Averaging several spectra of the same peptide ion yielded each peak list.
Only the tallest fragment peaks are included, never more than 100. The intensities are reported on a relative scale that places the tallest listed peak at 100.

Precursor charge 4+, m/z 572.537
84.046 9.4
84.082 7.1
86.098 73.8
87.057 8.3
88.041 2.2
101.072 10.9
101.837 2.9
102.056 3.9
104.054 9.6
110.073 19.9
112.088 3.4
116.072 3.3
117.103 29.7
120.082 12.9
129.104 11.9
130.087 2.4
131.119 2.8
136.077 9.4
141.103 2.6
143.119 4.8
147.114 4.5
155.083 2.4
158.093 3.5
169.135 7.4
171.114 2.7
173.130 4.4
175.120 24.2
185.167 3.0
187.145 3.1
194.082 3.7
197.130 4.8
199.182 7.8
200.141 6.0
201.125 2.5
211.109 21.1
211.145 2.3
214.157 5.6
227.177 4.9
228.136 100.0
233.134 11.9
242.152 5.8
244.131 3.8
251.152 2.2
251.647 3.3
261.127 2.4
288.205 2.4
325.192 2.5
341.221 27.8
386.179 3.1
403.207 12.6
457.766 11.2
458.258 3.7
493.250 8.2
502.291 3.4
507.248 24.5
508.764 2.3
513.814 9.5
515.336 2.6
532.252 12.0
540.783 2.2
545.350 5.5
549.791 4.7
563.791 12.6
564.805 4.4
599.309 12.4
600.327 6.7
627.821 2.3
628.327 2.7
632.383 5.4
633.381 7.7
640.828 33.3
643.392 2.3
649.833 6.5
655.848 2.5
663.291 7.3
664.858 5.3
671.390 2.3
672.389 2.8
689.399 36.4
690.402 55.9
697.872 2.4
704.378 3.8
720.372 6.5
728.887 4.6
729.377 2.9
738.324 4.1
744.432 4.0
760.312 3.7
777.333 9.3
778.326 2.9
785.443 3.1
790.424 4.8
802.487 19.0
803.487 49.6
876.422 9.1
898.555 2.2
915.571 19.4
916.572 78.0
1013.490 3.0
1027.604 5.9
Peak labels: y1 +R (175.12); y3 +NN (403.21); y4 +E (532.25); y5 +M (663.29); y6 +N (777.33); b6 (704.38); b8 +GD (876.42); b9 +H (1013.49); b9^2 (507.25); b10^2 +L (563.79); b11^2 +A (599.31); b12^2 +T (649.83); y1-NH3 (158.09); y3-NH3 (386.18); y6-NH3 (760.31); b12-H2O^2 (640.83); imm(E-H2O) (84.05); imm(L/I) (86.10); imm(N) (87.06); imm(D) (88.04); imm(E) (102.06); imm(M) (104.05); imm(H) (110.07); imm(R-NH3) (112.09); imm(F) (120.08); y6 M+1 (778.33)
Peptide call: ARLTFDGDHLATIVNMENNR
ID confidence: 99%
Backbone bonds with an ion: 11 of 19; Protein: Penicillin-binding protein 1B (mrcB, P02919); Position in protein: 171-190; Species: Escherichia coli; Order not fixed by the main ion series: A1-D6, G7-D8, I13-V14

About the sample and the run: Sample organism: Escherichia coli. For these spectra the fragmentation method was HCD.